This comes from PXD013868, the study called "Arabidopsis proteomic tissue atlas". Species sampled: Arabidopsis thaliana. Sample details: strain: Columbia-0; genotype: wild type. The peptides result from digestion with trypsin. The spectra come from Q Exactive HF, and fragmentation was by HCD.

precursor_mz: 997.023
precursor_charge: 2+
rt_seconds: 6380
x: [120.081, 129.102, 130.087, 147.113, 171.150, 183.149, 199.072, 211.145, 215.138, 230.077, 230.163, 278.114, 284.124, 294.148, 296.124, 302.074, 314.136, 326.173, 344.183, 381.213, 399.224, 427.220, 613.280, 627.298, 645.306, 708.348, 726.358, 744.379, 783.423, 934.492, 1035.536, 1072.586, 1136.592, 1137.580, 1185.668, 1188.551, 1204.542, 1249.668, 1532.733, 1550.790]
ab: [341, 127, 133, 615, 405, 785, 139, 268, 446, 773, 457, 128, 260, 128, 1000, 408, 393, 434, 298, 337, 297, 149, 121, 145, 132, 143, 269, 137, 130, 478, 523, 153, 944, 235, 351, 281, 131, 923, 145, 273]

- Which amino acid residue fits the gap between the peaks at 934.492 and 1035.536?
  Spacing 101.044 -> threonine (T), residue mass 101.048.

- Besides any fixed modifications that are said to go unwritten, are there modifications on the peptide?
  Yes. Modification list: oxidation on M14.

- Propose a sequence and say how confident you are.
  * LTEVDSVLTTGEIM(ox)DLIK | 0.99

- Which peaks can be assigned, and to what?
  129.102 y1-H2O
130.087 y1-NH3
147.113 y1
215.138 b2
326.173 b3-H2O
344.183 b3
627.298 b6-H2O
645.306 b6
726.358 b7-H2O
744.379 b7
934.492 y8
1035.536 y9
1072.586 y10-CH4SO
1136.592 y10
1185.668 y11-CH4SO
1249.668 y11
1550.790 y14

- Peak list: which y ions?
  y1, y8, y9, y10, y11 and y14.

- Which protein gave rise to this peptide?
  Protein NAR1 (NAR1, Q94CL6), residues 259 to 276 (shared; other genes: 2).

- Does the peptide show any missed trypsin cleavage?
  Missed sites: 0.